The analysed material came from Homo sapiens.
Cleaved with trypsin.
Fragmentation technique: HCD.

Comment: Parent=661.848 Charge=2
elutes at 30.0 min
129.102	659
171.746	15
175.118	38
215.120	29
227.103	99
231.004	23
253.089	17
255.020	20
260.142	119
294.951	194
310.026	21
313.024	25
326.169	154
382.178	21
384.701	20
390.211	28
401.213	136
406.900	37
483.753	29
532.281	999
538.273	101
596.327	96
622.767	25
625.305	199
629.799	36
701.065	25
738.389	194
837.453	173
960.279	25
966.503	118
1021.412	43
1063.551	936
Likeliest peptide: MKPEVLSHPER
Probability correct: 0.99
Alternatives: none in contention
From protein: Trehalase (TREH, O43280) | Species: Homo sapiens | Neutral mass: 1321.681 Da | Order not fixed by the main ion series: P9-E10
Ion assignments:
- 175.118: y1
- 227.103: internal PE
- 260.142: b2
- 326.169: internal PEV
- 384.701: b7-NH3 2+
- 401.213: y3
- 483.753: y8 2+
- 532.281: y9 2+
- 538.273: y4
- 596.327: y10 2+
- 625.305: y5
- 738.389: y6
- 837.453: y7
- 966.503: y8
- 1063.551: y9